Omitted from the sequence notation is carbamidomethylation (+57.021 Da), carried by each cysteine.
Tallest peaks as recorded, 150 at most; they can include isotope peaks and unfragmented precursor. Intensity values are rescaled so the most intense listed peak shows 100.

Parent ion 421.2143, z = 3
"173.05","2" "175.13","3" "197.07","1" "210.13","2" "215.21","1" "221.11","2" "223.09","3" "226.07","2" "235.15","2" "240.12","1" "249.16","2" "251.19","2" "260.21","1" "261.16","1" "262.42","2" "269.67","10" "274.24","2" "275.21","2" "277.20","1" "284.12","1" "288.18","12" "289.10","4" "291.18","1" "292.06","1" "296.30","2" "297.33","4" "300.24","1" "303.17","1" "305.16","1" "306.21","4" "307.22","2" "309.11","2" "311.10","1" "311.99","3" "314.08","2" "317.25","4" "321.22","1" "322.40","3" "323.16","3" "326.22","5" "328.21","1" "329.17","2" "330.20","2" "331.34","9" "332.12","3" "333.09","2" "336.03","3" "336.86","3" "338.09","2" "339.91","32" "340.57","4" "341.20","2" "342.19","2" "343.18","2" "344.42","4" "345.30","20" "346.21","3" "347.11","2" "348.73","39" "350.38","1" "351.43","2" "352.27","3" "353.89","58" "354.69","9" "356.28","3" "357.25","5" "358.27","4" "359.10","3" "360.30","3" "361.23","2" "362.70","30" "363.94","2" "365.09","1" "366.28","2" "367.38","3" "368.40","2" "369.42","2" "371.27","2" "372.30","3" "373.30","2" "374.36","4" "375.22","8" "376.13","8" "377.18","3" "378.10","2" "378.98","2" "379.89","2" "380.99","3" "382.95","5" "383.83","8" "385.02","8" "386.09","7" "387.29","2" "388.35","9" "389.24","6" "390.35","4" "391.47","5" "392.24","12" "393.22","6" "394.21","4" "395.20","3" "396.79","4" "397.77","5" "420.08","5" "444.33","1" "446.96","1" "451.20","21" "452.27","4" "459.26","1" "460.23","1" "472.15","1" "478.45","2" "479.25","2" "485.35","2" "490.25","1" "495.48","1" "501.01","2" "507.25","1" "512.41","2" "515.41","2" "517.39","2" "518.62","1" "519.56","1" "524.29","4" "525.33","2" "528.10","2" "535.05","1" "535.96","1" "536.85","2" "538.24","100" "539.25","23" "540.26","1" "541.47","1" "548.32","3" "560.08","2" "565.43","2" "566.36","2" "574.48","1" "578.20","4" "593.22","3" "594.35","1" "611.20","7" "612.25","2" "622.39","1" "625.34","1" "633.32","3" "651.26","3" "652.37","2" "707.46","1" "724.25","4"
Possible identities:
#1 GNHTNSLSYLR, high
Mass error: -0.0 ppm | Matched intensity: 39% | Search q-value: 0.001 | Order not fixed by the main ion series: G1-S6
Peak identities:
175.13 → y1
288.18 → y2
451.20 → y3
538.24 → y4
269.67 → y4^2
651.26 → y5
611.20 → b6
724.25 → b7
362.70 → b7^2
392.24 → b4-H2O
353.89 → b7-H2O^2
452.27 → y3 M+1
539.25 → y4 M+1
612.25 → b6 M+1

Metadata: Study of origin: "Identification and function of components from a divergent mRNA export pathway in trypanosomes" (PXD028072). Organism of origin: Trypanosoma cruzi Dm28c. Conditions of this sample: strain: Dm28c; genotype: wild type. The proteins underwent trypsin digestion. Instrument used: LTQ Orbitrap XL ETD. Fragment masses are of low resolution, good to about 0.5 m/z.